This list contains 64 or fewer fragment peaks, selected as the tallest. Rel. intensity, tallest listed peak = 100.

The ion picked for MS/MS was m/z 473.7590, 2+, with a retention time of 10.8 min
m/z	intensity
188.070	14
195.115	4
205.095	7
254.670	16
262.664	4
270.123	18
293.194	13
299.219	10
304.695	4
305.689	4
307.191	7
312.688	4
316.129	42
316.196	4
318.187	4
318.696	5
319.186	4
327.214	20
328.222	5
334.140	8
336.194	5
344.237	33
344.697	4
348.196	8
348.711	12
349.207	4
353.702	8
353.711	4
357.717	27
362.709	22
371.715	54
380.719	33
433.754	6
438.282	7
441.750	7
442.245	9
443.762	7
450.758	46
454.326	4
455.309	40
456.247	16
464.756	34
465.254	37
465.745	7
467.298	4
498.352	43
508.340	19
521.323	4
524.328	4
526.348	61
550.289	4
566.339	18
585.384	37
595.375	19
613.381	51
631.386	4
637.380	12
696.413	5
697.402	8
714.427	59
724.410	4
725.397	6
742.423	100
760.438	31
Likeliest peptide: RGLKASEW
Confidence: 99%
PTMs: none
Formula: C42H67N13O12
Mass error: +0.2 ppm
Organism: Mus musculus
Neutral mass: 945.503 Da
Stretches of unproven order: R1-L3
Marked peaks:
188.070	14	unknown
195.115	4	unknown
205.095	7	y1
254.670	16	b5-H2O²⁺
262.664	4	unknown
270.123	18	unknown
293.194	13	unknown
299.219	10	a3
304.695	4	unknown
305.689	4	unknown
307.191	7	b6²⁺
312.688	4	unknown
316.129	42	y2-H2O
316.196	4	unknown
318.187	4	unknown
318.696	5	unknown
319.186	4	unknown
327.214	20	b3
328.222	5	unknown
334.140	8	y2
336.194	5	unknown
344.237	33	unknown
344.697	4	unknown
348.196	8	unknown
348.711	12	unknown
349.207	4	unknown
353.702	8	unknown
353.711	4	unknown
357.717	27	unknown
362.709	22	b7-H2O²⁺
371.715	54	b7²⁺
380.719	33	unknown
433.754	6	unknown
438.282	7	b4-NH3
441.750	7	unknown
442.245	9	unknown
443.762	7	unknown
450.758	46	unknown
454.326	4	unknown
455.309	40	b4
456.247	16	unknown
464.756	34	parent-H2O²⁺
465.254	37	parent-H2O²⁺ 13C
465.745	7	unknown
467.298	4	unknown
498.352	43	a5
508.340	19	b5-H2O
521.323	4	unknown
524.328	4	unknown
526.348	61	b5
550.289	4	unknown
566.339	18	unknown
585.384	37	a6
595.375	19	b6-H2O
613.381	51	b6
631.386	4	unknown
637.380	12	unknown
696.413	5	unknown
697.402	8	unknown
714.427	59	a7
724.410	4	b7-H2O
725.397	6	b7-NH3
742.423	100	b7
760.438	31	unknown

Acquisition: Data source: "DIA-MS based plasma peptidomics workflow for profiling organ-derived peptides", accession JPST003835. The material is from Mus musculus. The sample: material: plasma; extract: endogenous peptide extract. The peptides were analyzed without enzymatic digestion. The measurements were made on timsTOF HT.